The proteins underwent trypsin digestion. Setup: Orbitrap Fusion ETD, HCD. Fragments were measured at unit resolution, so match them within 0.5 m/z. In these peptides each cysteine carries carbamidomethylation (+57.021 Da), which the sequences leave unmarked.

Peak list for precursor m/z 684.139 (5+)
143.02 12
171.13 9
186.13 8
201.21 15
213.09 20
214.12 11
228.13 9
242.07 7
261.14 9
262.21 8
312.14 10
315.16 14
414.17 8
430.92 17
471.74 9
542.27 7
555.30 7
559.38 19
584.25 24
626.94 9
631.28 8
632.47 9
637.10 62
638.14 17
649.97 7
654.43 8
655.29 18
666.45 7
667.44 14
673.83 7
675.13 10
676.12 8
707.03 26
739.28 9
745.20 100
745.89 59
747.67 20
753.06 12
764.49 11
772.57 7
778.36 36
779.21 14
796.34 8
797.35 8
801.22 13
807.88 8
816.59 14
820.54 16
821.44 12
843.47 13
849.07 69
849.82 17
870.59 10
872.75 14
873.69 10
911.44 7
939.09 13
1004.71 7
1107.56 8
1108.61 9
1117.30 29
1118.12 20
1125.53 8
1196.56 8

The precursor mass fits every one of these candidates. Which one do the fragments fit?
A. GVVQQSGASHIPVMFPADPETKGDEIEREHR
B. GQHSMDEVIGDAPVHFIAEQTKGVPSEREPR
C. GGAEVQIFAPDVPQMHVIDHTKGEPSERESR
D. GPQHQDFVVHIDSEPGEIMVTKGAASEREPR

(C)
The b and y ion matches total 9 for A, 10 for B, 23 for C and 8 for D.

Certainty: 0.99
Fragment annotation: [(186.13, "b3"), (315.16, "b4"), (414.17, "b5"), (430.92, "y7²⁺"), (542.27, "b6"), (655.29, "b7"), (707.03, "y12²⁺ or y18-H2O³⁺"), (745.20, "y19³⁺"), (764.49, "y13²⁺"), (778.36, "y20³⁺"), (816.59, "y21³⁺"), (849.07, "y22³⁺"), (870.59, "y15²⁺"), (872.75, "y23³⁺"), (939.09, "y16²⁺"), (1004.71, "y17²⁺"), (1117.30, "y19²⁺")]